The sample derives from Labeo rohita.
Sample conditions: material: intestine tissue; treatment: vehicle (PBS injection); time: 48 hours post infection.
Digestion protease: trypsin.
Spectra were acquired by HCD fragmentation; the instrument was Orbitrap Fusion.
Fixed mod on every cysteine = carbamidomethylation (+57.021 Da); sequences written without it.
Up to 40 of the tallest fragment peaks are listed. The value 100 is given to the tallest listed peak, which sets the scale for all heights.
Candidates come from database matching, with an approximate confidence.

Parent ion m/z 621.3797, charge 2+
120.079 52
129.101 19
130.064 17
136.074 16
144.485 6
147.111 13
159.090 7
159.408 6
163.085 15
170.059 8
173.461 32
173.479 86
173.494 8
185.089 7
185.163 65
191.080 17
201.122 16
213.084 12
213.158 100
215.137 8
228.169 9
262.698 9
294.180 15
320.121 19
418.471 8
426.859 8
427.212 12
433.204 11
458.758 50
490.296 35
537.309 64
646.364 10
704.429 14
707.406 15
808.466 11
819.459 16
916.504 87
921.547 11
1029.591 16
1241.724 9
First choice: LVLPDLTPVFK
Reliability: 99%
PTMs: none; Chemical formula: C61H100N12O15; Monoisotopic mass: 1240.7431 Da; Precursor mass error: +1.4 ppm; Matched intensity: 55%; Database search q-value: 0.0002; Precursor neutral mass: 1240.745 Da; Residues whose order the peaks leave open: L1-V2, L6-T7, P8-V9
Annotation:
120.079 52 Imm-F
129.101 19 y1-H2O
130.064 17 unassigned
136.074 16 unassigned
144.485 6 unassigned
147.111 13 y1
159.090 7 unassigned
159.408 6 unassigned
163.085 15 unassigned
170.059 8 unassigned
173.461 32 unassigned
173.479 86 unassigned
173.494 8 unassigned
185.089 7 int(PD-CO)
185.163 65 a2
191.080 17 unassigned
201.122 16 unassigned
213.084 12 int(PD)
213.158 100 b2
215.137 8 int(LT)
228.169 9 unassigned
262.698 9 unassigned
294.180 15 y2
320.121 19 unassigned
418.471 8 unassigned
426.859 8 unassigned
427.212 12 int(PDLT)
433.204 11 unassigned
458.758 50 y8^2+
490.296 35 y4
537.309 64 unassigned
646.364 10 unassigned
704.429 14 y6
707.406 15 unassigned
808.466 11 unassigned
819.459 16 y7
916.504 87 y8
921.547 11 unassigned
1029.591 16 y9
1241.724 9 unassigned